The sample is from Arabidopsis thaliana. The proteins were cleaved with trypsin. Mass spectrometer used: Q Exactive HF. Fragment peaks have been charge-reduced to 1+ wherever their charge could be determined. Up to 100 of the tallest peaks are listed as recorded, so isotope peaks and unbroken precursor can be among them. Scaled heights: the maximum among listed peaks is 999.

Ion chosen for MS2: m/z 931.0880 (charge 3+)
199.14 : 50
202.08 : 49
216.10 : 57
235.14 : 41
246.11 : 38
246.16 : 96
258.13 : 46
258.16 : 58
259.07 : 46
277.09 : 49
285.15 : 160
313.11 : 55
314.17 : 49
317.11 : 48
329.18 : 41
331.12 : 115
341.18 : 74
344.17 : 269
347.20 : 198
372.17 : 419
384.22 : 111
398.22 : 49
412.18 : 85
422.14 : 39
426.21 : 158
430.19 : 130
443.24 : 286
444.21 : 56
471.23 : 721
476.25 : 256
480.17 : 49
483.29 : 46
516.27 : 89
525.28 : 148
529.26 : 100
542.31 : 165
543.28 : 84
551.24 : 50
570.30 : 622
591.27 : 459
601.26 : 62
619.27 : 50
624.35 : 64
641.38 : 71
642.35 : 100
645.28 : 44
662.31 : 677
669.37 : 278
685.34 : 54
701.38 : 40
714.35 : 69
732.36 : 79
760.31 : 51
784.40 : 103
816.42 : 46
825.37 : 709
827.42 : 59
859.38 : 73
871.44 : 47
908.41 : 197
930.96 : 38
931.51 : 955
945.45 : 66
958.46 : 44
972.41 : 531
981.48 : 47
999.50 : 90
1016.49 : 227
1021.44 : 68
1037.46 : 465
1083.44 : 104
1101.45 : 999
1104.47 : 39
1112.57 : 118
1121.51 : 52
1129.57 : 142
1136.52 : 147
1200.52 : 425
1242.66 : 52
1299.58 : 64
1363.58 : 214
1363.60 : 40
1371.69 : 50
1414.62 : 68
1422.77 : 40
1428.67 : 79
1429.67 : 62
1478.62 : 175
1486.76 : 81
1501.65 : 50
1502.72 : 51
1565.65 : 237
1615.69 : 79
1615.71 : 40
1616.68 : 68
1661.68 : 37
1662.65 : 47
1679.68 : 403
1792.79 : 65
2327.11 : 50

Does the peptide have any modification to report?
Yes. To be listed: oxidation on M18.

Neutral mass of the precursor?
Neutral mass: 2790.242 Da; formula: (m/z − 1.00728) × 3.

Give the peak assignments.
int VV	199.14
int NS	202.08
int SQ	216.10
y2	246.16
int EM(+15.99)-H2O	259.07
int EM(+15.99)	277.09
int DSQ-H2O	313.11
int VVD	314.17
int NSD	317.11
int SQI	329.18
int DSQ	331.12
a4	344.17
y3	347.20
b4	372.17
int VDSQ	430.19
a5	443.24
b5	471.23
y4	476.25
int NSDY	480.17
a6	542.31
b6	570.30
y5	591.27
a7	641.38
y6-NH3	645.28
y6	662.31
b7	669.37
b8	784.40
y7	825.37
b9	871.44
y8-CH4SO	908.41
y8	972.41
b10-H2O	981.48
b10	999.50
y9-CH4SO	1037.46
y9-H2O	1083.44
y9	1101.45
b11	1112.57
y10-CH4SO	1136.52
y10	1200.52
y11	1363.58
y12-CH4SO	1414.62
b14	1428.67
b14 13C	1429.67
y12	1478.62
y13-CH4SO	1501.65
y13	1565.65
y14-CH4SO	1615.69
y14-CH4SO 13C	1616.68
y14-H2O	1661.68
y14-NH3	1662.65
y14	1679.68

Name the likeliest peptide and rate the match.
GGAWVVVDSQINSDYVEM(+15.99)YADETAR, confident, 99%

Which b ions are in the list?
b4, b5, b6, b7, b8, b9, b10, b11 and b14.

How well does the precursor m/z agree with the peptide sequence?
The m/z should be 931.0887 in theory, so the error is -0.8 ppm.